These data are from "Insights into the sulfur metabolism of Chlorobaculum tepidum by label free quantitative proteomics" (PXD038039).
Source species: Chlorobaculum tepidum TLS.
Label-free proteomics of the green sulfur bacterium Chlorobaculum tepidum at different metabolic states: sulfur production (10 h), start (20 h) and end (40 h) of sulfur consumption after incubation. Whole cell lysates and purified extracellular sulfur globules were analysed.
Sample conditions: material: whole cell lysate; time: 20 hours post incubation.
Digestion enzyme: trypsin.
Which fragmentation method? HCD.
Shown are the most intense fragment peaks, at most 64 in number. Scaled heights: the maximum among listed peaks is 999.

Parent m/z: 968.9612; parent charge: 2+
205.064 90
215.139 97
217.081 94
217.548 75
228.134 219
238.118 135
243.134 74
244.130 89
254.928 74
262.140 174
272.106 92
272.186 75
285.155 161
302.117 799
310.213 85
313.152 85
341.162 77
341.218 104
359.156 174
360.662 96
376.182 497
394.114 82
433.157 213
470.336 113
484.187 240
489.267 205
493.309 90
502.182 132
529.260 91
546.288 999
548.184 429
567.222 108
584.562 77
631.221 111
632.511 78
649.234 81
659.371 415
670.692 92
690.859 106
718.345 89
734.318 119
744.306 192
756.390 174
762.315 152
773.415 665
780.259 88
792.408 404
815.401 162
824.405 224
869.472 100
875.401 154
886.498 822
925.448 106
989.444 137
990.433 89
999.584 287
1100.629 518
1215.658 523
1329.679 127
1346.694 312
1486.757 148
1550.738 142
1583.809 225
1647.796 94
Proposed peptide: ASMPGM[Oxidation]MDTILNLGLNDK
How sure: 95%
Calculated monoisotopic mass: 1935.9104 Da | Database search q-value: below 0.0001 | From protein: Pyruvate, phosphate dikinase (ppd, Q8KBV0) | Organism: Chlorobaculum tepidum | Residues the ladder does not order: A1-M3, P4-M6, D17-K18
Fragment annotation:
262.140 → y2
376.182 → y3
489.267 → y4
546.288 → y5
659.371 → y6
773.415 → y7
886.498 → y8
999.584 → y9
1100.629 → y10
1215.658 → y11
1346.694 → y12
1647.796 → y15
824.405 → y15++
244.130 → y2-H2O
359.156 → y3-NH3
529.260 → y5-NH3
756.390 → y7-NH3
869.472 → y8-NH3
1329.679 → y12-NH3
1486.757 → y14-CH4SO
1583.809 → y15-CH4SO
792.408 → y15-CH4SO++
815.401 → y15-H2O++
272.106 → b3-H2O
205.064 → int. GM[Oxidation]
215.139 → int. TI
217.081 → int. DT
228.134 → int. LN
285.155 → int. NLG
302.117 → int. PGM[Oxidation]
341.218 → int. ILN
433.157 → int. MPGM[Oxidation]
548.184 → int. PGM[Oxidation]MD
649.234 → int. PGM[Oxidation]MDT